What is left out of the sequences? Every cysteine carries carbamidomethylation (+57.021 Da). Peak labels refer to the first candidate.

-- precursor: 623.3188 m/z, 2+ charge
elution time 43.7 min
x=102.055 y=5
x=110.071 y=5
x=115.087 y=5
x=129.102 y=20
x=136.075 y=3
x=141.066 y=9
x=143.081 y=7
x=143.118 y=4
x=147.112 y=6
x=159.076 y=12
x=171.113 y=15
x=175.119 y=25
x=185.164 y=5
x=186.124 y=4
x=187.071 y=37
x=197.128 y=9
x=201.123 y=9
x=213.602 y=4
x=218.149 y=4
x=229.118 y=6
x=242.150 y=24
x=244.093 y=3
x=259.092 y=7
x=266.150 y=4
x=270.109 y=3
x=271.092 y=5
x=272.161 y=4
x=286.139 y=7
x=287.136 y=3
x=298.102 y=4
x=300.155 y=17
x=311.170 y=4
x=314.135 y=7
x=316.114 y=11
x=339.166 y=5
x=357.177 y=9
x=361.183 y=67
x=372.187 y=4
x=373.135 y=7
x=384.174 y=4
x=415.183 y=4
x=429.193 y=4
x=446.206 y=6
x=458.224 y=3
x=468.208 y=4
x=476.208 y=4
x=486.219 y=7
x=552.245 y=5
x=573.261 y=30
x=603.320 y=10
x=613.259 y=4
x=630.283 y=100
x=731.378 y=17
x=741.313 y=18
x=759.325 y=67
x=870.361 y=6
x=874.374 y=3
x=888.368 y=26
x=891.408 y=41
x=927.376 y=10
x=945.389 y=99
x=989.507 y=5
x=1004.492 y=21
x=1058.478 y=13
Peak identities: 115.09 [a2], 143.08 [b2], 175.12 [y1], 242.15 [b3], 446.21 [y7 2+], 603.32 [y5], 731.38 [y6], 874.37 [y7-NH3], 891.41 [y7], 1004.49 [y8]
Leading candidate: AAVICQNTNVR 99%
Molecular formula: C50H88N18O17S | Calculated monoisotopic mass: 1244.6296 Da | Error: -5.2 ppm | Specificity: one end was not made by the enzyme | Residues whose order the peaks leave open: N7-V10

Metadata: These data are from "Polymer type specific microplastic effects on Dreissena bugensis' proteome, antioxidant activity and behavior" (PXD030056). Sample species: Dreissena rostriformis bugensis. Conditions of this sample: material: digestive gland. Peptides were produced with trypsin as the protease. Measured on Q Exactive HF-X.